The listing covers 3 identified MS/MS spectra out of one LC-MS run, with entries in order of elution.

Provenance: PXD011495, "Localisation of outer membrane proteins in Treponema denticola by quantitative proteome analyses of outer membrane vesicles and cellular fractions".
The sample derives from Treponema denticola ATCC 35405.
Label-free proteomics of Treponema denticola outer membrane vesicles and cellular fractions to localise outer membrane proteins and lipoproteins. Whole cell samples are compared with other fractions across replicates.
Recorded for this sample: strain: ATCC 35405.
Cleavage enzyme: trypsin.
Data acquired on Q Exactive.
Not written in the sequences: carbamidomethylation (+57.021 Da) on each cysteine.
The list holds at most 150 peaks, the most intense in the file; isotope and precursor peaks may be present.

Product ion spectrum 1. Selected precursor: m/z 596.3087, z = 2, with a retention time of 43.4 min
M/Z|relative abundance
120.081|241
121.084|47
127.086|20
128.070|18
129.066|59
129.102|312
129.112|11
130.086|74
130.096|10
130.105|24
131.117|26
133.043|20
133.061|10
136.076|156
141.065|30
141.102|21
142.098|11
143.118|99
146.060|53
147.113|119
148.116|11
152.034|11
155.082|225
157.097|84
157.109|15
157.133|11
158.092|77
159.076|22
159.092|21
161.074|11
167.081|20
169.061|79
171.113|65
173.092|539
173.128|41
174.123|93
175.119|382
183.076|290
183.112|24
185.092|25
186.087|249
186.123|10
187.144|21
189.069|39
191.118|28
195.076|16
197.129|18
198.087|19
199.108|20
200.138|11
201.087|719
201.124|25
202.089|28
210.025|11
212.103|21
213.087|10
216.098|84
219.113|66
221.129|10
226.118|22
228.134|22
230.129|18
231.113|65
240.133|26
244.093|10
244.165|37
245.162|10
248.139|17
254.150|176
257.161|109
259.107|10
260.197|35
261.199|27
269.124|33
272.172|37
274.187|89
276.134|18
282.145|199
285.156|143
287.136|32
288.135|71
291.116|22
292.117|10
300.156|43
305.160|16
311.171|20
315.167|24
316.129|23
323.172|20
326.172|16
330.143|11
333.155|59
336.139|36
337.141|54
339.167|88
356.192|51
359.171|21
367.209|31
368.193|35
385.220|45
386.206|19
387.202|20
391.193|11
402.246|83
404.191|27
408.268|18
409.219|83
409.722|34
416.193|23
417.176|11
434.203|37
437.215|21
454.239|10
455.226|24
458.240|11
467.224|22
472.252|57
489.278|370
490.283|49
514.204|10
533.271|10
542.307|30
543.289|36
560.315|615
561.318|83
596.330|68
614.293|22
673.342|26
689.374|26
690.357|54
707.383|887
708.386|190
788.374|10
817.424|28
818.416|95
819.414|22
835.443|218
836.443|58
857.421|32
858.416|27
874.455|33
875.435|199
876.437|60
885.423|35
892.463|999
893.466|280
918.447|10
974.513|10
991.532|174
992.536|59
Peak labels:
m/z 175.119: y1
m/z 274.187: y2
m/z 402.246: y3
m/z 489.278: y4
m/z 560.315: y5
m/z 707.383: y6
m/z 835.443: y7
m/z 892.463: y8
m/z 991.532: y9
m/z 201.087: b2
m/z 300.156: b3
m/z 157.109: y1-H2O
m/z 158.092: y1-NH3
m/z 257.161: y2-NH3
m/z 385.220: y3-NH3
m/z 472.252: y4-NH3
m/z 542.307: y5-H2O
m/z 543.289: y5-NH3
m/z 689.374: y6-H2O
m/z 690.357: y6-NH3
m/z 817.424: y7-H2O
m/z 818.416: y7-NH3
m/z 409.219: y7-H2O^2
m/z 874.455: y8-H2O
m/z 875.435: y8-NH3
m/z 974.513: y9-NH3
m/z 183.076: b2-H2O
m/z 282.145: b3-H2O
m/z 339.167: b4-H2O
m/z 467.224: b5-H2O
m/z 614.293: b6-H2O
m/z 173.092: a2
m/z 129.102: int(VG-CO)
m/z 141.065: int(AS-H2O)
m/z 143.118: int(AV-CO)
m/z 157.097: int(VG)
m/z 159.076: int(AS)
m/z 171.113: int(AV)
m/z 186.087: int(GQ)
m/z 191.118: int(FA-CO)
m/z 198.087: int(SQ-H2O)
m/z 200.138: int(QV-CO)
m/z 216.098: int(SQ)
m/z 219.113: int(FA)
m/z 228.134: int(QV)
m/z 248.139: int(QF-CO)
m/z 269.124: int(ASQ-H2O)
m/z 276.134: int(QF)
m/z 285.156: int(VGQ)
m/z 287.136: int(ASQ)
m/z 315.167: int(SQV)
m/z 333.155: int(GQF)
m/z 356.192: int(AVGQ)
m/z 386.206: int(ASQV)
m/z 404.191: int(GQFA)
m/z 434.203: int(QFAS)
m/z 120.081: imm. F
m/z 129.112: imm. R
m/z 121.084: imm. F+i
m/z 202.089: b2+i
m/z 409.722: y7-H2O^2+i
m/z 490.283: y4+i
m/z 561.318: y5+i
m/z 708.386: y6+i
m/z 819.414: y7-NH3+i
m/z 836.443: y7+i
m/z 876.437: y8-NH3+i
m/z 893.466: y8+i
m/z 992.536: y9+i
Match: EAVGQFASQVR
Match probability: 99%
Error: -1.3 ppm
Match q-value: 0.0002
Precursor neutral mass: 1190.603 Da
Residues whose order the peaks leave open: E1-A2

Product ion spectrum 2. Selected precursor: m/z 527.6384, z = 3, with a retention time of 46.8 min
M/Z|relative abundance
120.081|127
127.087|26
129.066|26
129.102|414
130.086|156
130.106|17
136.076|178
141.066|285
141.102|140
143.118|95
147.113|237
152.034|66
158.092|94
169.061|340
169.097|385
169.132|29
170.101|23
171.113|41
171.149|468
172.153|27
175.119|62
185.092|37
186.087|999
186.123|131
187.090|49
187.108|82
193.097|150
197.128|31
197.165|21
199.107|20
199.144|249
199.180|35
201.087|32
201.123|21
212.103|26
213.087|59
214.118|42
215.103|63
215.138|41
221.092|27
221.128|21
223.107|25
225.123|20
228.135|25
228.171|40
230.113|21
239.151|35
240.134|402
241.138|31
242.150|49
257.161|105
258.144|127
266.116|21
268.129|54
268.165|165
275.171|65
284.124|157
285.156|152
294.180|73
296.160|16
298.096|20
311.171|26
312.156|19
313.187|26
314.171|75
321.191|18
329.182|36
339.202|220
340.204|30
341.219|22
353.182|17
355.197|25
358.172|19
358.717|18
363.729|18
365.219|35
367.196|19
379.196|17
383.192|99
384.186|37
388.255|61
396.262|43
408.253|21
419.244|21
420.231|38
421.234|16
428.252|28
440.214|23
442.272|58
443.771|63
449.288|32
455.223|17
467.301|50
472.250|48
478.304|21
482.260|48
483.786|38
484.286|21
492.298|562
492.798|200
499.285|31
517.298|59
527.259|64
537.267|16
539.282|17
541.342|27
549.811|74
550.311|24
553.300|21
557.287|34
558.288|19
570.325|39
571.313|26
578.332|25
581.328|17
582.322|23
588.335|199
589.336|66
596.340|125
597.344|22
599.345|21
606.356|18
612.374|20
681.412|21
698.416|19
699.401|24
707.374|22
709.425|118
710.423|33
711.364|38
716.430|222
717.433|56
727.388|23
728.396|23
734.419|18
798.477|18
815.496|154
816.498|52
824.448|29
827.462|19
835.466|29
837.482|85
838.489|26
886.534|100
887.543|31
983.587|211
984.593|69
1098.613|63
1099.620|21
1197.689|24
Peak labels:
m/z 147.113: y1
m/z 275.171: y2
m/z 388.255: y3
m/z 517.298: y4
m/z 588.335: y5
m/z 716.430: y6
m/z 358.717: y6^2
m/z 815.496: y7
m/z 408.253: y7^2
m/z 886.534: y8
m/z 443.771: y8^2
m/z 983.587: y9
m/z 492.298: y9^2
m/z 1098.613: y10
m/z 549.811: y10^2
m/z 1197.689: y11
m/z 599.345: y11^2
m/z 698.416: y13^2
m/z 186.087: b2
m/z 285.156: b3
m/z 129.102: y1-H2O
m/z 130.086: y1-NH3
m/z 258.144: y2-NH3
m/z 499.285: y4-H2O
m/z 570.325: y5-H2O
m/z 571.313: y5-NH3
m/z 699.401: y6-NH3
m/z 798.477: y7-NH3
m/z 483.786: y9-NH3^2
m/z 169.061: b2-NH3
m/z 268.129: b3-NH3
m/z 367.196: b4-NH3
m/z 158.092: a2
m/z 257.161: a3
m/z 141.102: int(PA-CO)
m/z 143.118: int(AV-CO)
m/z 169.097: int(PA)
m/z 171.113: int(AV)
m/z 171.149: int(VV-CO)
m/z 185.092: int(DP-CO)
m/z 186.123: int(NV-CO)
m/z 187.108: int(VD-CO)
m/z 199.144: int(VV)
m/z 201.087: int(AE)
m/z 213.087: int(DP)
m/z 214.118: int(NV)
m/z 215.103: int(VD)
m/z 228.171: int(VK)
m/z 242.150: int(IQ)
m/z 268.165: int(PAV)
m/z 284.124: int(DPA)
m/z 311.171: int(KAE-H2O)
m/z 312.156: int(VDP)
m/z 313.187: int(NVV)
m/z 314.171: int(VVD)
m/z 329.182: int(KAE)
m/z 383.192: int(VDPA)
m/z 396.262: int(PAVK)
m/z 428.252: int(VKAE)
m/z 467.301: int(PAVKA)
m/z 596.340: int(PAVKAE)
m/z 130.106: y1-H2O+i
m/z 170.101: int(PA)+i
m/z 172.153: int(VV-CO)+i
m/z 187.090: b2+i
m/z 484.286: y9-NH3^2+i
m/z 492.798: y9^2+i
m/z 550.311: y10^2+i
m/z 589.336: y5+i
m/z 597.344: int(PAVKAE)+i
m/z 717.433: y6+i
m/z 816.498: y7+i
m/z 887.543: y8+i
m/z 984.593: y9+i
m/z 1099.620: y10+i
Match: ANVVVDPAVKAEIQK
Match probability: 99%
Error: +0.0 ppm
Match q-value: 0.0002
Precursor neutral mass: 1579.893 Da
Residues whose order the peaks leave open: A1-N2
Likely co-fragmented peptide: GYTQQLAFK/2 at m/z 528.28, with b2 221.092, y2 294.180, y3 365.219, y4 478.304, y5 606.356, y6 734.419, y7 835.466

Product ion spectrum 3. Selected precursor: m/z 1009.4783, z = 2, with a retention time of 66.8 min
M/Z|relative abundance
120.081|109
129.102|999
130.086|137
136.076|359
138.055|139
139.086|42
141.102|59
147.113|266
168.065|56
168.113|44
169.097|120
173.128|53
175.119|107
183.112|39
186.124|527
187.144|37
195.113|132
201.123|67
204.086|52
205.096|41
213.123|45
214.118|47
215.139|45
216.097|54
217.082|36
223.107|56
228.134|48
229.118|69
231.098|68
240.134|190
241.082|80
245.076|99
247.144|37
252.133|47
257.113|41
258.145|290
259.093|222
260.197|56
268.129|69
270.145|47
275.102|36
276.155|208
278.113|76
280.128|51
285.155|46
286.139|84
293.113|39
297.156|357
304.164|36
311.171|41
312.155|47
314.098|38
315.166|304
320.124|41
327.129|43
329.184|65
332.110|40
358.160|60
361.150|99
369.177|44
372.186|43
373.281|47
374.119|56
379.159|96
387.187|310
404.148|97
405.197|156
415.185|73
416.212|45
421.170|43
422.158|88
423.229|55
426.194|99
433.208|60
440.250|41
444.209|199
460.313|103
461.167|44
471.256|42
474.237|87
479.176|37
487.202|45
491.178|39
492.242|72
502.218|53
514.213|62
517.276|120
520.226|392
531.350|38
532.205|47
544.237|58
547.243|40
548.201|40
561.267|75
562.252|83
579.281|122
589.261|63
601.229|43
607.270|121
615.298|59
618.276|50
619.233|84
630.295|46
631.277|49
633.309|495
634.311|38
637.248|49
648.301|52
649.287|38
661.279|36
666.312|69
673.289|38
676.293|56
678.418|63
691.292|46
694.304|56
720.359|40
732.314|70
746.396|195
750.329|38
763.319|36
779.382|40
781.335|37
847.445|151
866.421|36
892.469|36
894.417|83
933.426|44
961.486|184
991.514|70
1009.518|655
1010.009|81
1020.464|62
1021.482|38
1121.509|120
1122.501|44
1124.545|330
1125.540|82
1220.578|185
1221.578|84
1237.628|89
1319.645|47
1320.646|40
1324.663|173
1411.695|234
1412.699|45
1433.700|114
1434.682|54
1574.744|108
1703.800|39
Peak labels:
m/z 147.113: y1
m/z 276.155: y2
m/z 405.197: y3
m/z 520.226: y4
m/z 633.309: y5
m/z 746.396: y6
m/z 847.445: y7
m/z 961.486: y8
m/z 1124.545: y9
m/z 1237.628: y10
m/z 1324.663: y11
m/z 1411.695: y12
m/z 1703.800: y14
m/z 186.124: b2
m/z 315.166: b3
m/z 444.209: b4
m/z 607.270: b5
m/z 694.304: b6
m/z 781.335: b7
m/z 894.417: b8
m/z 129.102: y1-H2O
m/z 130.086: y1-NH3
m/z 258.145: y2-H2O
m/z 387.187: y3-H2O
m/z 502.218: y4-H2O
m/z 615.298: y5-H2O
m/z 168.113: b2-H2O
m/z 169.097: b2-NH3
m/z 297.156: b3-H2O
m/z 426.194: b4-H2O
m/z 589.261: b5-H2O
m/z 676.293: b6-H2O
m/z 763.319: b7-H2O
m/z 416.212: a4
m/z 579.281: a5
m/z 666.312: a6
m/z 866.421: a8
m/z 173.128: int(SI-CO)
m/z 183.112: int(SI-H2O)
m/z 187.144: int(TI-CO)
m/z 201.123: int(SI)
m/z 215.139: int(TI)
m/z 216.097: int(NT)
m/z 217.082: int(DE-CO)
m/z 229.118: int(LD)
m/z 231.098: int(EE-CO)
m/z 241.082: int(EE-H2O)
m/z 245.076: int(DE)
m/z 259.093: int(EE)
m/z 275.102: int(EY-H2O)
m/z 278.113: int(YN)
m/z 293.113: int(EY)
m/z 311.171: int(NTI-H2O)
m/z 329.184: int(NTI)
m/z 358.160: int(LDE)
m/z 361.150: int(YNT-H2O)
m/z 374.119: int(DEE)
m/z 379.159: int(YNT)
m/z 404.148: int(EEY-H2O)
m/z 422.158: int(EEY)
m/z 487.202: int(LDEE)
m/z 492.242: int(IYNT)
m/z 136.076: imm. Y
m/z 634.311: y5+i
m/z 1125.540: y9+i
m/z 1412.699: y12+i
Match: GKEEYSSIYNTILDEEK
Match probability: 90%
Error: -5.3 ppm
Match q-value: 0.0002
Precursor neutral mass: 2016.942 Da
Residues whose order the peaks leave open: G1-K2